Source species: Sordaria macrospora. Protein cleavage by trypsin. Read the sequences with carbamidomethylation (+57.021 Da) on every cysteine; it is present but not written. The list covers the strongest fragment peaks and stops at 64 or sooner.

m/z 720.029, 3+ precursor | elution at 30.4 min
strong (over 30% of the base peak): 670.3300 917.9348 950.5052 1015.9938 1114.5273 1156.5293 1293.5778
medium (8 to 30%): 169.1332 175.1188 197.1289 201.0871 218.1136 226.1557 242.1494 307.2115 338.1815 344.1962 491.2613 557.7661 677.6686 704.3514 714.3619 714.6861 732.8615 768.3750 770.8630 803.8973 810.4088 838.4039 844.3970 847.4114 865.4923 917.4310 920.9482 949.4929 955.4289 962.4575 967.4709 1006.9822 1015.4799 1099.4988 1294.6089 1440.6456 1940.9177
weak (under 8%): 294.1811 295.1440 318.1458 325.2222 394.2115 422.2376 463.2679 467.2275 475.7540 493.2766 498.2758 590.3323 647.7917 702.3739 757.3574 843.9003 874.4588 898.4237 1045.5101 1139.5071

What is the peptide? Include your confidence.
KPVFFVFHGGSGSSKEEYR
Estimated probability: 99%

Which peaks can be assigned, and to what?
y1 at 175.12, b2 at 226.16, b3-H2O at 307.21, b3 at 325.22, y2 at 338.18, PVF internal at 344.20, VFF internal at 394.21, y3 at 467.23, PVFF internal at 491.26, VFFV internal at 493.28, PVFFV internal at 590.33, y15++ at 843.90, b7 at 865.49, y7 at 898.42, y16++ at 917.43, y18-NH3++ at 1006.98, y18++ at 1015.48, y10 at 1099.50, y11-NH3 at 1139.51, y11 at 1156.53, y12 at 1293.58, y13 at 1440.65